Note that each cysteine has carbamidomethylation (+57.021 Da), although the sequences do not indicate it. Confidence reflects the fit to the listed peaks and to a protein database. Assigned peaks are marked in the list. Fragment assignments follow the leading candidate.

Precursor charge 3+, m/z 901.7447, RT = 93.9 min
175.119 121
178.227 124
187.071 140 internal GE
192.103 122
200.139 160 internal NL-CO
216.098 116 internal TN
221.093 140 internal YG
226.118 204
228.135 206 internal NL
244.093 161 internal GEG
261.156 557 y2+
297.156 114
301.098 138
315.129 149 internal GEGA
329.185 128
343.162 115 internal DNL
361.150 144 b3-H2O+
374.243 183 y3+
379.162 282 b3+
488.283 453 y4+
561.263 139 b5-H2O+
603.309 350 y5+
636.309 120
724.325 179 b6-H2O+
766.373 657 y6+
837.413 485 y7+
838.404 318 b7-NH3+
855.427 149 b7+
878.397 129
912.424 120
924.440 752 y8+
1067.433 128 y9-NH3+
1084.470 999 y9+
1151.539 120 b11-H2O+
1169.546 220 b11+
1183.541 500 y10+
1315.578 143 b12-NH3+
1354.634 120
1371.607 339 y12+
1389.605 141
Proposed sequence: YTNLSYIGEGAYGMVCSAYDNLNK
Probability: 99%
Lower-ranked matches: none in contention
Mods: only the fixed ones
Molecular formula: C118H175N29O40S2
Theoretical neutral mass: 2702.1993 Da
Explained intensity: 84%
Cleavages seen: 13 of 23
Observed mass: 2702.212 Da

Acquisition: The sample originates from Mus musculus. Recorded for this sample: strain: C57; material: sensorimotor cortex homogenate; treatment: alpha-synuclein preformed fibrils; time: 3 months post-injection; extract: phosphopeptide enrichment (PolyMAC). Protease used: trypsin. Acquired on Orbitrap Fusion Lumos with HCD.